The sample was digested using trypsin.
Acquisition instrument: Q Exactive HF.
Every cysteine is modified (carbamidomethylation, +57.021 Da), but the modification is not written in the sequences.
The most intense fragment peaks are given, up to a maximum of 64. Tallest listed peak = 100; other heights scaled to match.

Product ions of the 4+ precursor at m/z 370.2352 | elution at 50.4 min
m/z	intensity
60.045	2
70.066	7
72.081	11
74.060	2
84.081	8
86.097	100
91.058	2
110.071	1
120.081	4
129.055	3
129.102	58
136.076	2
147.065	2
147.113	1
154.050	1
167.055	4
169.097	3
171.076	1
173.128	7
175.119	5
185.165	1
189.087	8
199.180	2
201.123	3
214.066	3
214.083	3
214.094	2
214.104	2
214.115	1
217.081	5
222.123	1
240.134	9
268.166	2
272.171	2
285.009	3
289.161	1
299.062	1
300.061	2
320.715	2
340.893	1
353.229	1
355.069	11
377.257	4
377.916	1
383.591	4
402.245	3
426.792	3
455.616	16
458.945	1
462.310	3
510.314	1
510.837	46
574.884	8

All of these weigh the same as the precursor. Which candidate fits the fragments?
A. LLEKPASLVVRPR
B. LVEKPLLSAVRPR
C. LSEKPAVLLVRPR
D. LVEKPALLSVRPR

C
b and y ions matched to peaks: 3 for A, 3 for B, 12 for C and 3 for D.

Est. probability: 0.99
Peak labels: 60.045 (Imm-S), 70.066 (Imm-P), 72.081 (Imm-V), 84.081 (Imm-K-NH3), 86.097 (Imm-L/I), 169.097 (internal PA), 173.128 (a2), 175.119 (y1), 189.087 (internal SE-CO), 201.123 (b2), 217.081 (internal SE), 268.166 (internal PAV), 272.171 (y2), 320.715 (y5^2+), 340.893 (y9^3+), 353.229 (internal VRP), 377.257 (y6^2+), 383.591 (y10^3+), 426.792 (y7^2+), 455.616 (y12^3+), 462.310 (y8^2+), 510.314 (y4-NH3), 510.837 (y9^2+), 574.884 (y10^2+)